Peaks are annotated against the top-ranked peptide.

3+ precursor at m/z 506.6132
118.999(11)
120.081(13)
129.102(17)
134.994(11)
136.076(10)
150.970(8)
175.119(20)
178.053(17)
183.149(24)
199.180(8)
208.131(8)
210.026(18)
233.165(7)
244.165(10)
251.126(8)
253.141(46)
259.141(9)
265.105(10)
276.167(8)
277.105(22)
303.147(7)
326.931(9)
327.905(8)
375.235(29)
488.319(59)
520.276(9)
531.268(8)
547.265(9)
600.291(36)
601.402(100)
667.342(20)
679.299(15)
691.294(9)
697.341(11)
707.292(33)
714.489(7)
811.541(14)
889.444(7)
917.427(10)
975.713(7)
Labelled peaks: 175.12 y1, 259.14 y2-NH3, 276.17 y2, 488.32 y4, 601.40 y5, 917.43 b11
Interpretation: AGGSSSAVVSNLVLTR - 0.90
Elemental formula: C63H112N20O23
Monoisotopic mass: 1516.8209 Da
Precursor mass error: -2.1 ppm
Matched intensity: 30%
Bond coverage: 4 of 15
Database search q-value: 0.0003
Protein match: EF-hand domain-containing protein (CHLRE_07g338550v5, A0A2K3DKD0)
Residues: 1845-1860
Species: Chlamydomonas reinhardtii

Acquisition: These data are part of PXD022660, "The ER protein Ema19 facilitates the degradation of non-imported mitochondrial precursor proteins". The study covers Chlamydomonas reinhardtii and Saccharomyces cerevisiae. Sample conditions: material: cell lysate; medium: full medium with 2% glucose; extract: GFP-Trap co-immunoprecipitation, on-bead tryptic digest. Proteins were subjected to digestion with trypsin. Instrument for these spectra: Q Exactive HF. Charge deconvolution was applied to those fragments whose charge was readable.